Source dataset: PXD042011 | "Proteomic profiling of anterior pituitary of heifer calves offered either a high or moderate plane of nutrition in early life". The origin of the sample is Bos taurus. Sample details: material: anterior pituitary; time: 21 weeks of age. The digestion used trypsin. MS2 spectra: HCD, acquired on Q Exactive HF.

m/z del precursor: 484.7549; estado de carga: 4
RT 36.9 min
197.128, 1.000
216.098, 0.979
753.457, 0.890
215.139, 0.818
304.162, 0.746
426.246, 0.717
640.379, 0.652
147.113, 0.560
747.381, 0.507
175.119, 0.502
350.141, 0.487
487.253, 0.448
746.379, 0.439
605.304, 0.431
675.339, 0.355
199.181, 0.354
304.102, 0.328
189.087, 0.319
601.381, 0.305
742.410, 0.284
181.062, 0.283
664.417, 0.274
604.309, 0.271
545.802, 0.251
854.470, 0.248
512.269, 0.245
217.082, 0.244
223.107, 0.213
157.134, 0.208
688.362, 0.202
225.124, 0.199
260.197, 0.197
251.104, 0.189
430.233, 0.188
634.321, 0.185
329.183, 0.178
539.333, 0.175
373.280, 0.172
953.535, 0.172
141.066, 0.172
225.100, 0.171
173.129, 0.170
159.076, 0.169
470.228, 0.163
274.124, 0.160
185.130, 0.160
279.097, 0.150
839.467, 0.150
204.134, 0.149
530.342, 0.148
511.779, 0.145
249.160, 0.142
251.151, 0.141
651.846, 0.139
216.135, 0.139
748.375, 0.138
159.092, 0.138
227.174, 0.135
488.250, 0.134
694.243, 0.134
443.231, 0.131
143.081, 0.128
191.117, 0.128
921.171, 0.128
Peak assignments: 147.113 -> y1+ | 216.135 -> b2+ | 260.197 -> y2+ | 373.280 -> y3+ | 470.228 -> b5-NH3+ | 487.253 -> b5+ | 545.802 -> y9++ | 634.321 -> b6+ | 651.846 -> y11++ | 854.470 -> y7+ | 953.535 -> y8+
Ranked matches:
1. KSEAAFPDHVDTQHLIK: 90%
Elemental formula: C86H134N24O27
Calculated monoisotopic mass: 1934.9850 Da
Intensity explained: 14%
Cleavages seen: 9 of 16
Neutral mass: 1934.990 Da